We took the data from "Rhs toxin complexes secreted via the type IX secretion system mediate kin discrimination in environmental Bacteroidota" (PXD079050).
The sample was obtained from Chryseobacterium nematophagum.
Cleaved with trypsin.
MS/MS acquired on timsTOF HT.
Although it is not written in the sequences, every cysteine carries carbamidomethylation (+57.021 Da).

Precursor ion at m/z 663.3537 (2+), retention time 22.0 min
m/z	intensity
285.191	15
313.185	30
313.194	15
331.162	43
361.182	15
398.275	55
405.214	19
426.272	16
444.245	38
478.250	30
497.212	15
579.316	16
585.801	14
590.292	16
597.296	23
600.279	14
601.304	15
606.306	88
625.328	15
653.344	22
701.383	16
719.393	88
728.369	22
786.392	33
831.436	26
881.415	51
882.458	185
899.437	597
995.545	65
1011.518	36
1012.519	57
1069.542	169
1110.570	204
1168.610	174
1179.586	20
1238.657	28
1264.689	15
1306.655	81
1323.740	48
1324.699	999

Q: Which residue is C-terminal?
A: It is lysine (K).

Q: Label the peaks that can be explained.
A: y9 (1110.570) | y7 (882.458) | y5 (606.306) | y6 (719.393) | y8 (995.545) | b3 (331.162) | b4 (444.245) | y4 (478.250) | y10 (1238.657) | b7-17 (831.436) | b10 (1179.586) | int YIQ (405.214) | b10^2 (590.292) | y6-18 (701.383)

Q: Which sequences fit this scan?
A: SKDIYIQTTEK (99%)

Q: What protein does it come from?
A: S9 family peptidase (D1632_15785, A0A3M7L8B7), residues 366 to 376; it is shared, with other genes numbering 1.

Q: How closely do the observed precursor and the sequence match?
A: The calculated m/z comes out at 663.3510, for an error of +4.1 ppm.

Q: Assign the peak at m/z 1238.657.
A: m/z 1238.657 corresponds to y10, i.e. the last 10 residues (KDIYIQTTEK), charge 1+.